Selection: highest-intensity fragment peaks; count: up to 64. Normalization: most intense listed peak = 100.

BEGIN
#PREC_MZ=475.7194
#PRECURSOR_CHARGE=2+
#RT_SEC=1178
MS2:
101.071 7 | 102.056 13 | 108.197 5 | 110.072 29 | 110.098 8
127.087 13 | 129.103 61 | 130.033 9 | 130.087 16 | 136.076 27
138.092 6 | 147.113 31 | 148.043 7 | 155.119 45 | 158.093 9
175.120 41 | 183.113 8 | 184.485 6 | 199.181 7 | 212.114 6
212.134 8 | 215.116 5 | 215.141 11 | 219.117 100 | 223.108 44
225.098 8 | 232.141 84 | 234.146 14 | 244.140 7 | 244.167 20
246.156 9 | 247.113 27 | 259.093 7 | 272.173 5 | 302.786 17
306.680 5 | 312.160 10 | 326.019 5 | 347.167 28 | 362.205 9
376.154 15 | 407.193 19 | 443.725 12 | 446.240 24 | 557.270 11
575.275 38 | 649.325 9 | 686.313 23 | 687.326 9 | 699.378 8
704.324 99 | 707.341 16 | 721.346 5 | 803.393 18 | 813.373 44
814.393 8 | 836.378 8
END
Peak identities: 102.056 (imm. E), 158.093 (y1-NH3), 175.120 (y1), 183.113 (b2-CH4SO), 215.116 (y2-NH3), 219.117 (a2), 232.141 (y2), 247.113 (b2), 259.093 (int(EE)), 312.160 (b3-CH4SO), 347.167 (y3), 376.154 (b3), 446.240 (y4), 557.270 (y5-H2O), 575.275 (y5), 686.313 (y6-H2O), 704.324 (y6), 803.393 (y7)
Best hit: M[Oxidation]VEEVDGR, 99%
Mass error: +7.1 ppm
Matched intensity: 49%
Measured neutral mass: 949.424 Da
Order not shown by the fragments: none

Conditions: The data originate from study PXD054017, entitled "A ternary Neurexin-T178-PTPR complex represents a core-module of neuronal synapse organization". Organisms in this study: Mus musculus and Rattus norvegicus. The digesting enzyme was trypsin. The spectra were recorded with HCD fragmentation.